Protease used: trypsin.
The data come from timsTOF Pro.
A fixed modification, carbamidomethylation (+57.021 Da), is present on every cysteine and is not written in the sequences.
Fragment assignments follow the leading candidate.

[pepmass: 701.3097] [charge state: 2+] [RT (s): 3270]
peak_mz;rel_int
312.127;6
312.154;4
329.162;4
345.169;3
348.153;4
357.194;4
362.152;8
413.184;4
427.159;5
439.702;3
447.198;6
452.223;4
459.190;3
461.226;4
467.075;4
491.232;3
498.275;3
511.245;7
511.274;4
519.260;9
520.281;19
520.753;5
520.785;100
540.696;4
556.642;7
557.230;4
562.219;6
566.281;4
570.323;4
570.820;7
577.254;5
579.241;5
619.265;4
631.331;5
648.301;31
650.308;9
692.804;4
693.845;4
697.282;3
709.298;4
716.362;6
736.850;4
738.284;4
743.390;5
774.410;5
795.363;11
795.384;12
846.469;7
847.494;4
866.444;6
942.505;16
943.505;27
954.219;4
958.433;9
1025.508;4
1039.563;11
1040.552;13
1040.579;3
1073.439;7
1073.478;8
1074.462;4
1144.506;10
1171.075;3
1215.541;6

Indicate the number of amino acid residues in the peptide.
Peptide length = 11 residues.

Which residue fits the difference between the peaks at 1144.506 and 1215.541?
The peaks are 71.035 apart, matching alanine (A) with residue mass 71.037.

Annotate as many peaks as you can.
m/z 648.301: y5
m/z 795.384: y6
m/z 958.433: y7
m/z 1073.478: y8
m/z 1144.506: y9
m/z 1215.541: y10
m/z 329.162: b3
m/z 692.804: precursor-NH3^2

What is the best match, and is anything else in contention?
* WAADYFEALCR: 0.99

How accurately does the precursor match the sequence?
Since the calculated m/z is 701.3164, the error works out to -9.6 ppm.

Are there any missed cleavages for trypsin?
There are none.

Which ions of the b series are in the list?
b3.

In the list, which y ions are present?
y5, y6, y7, y8, y9 and y10.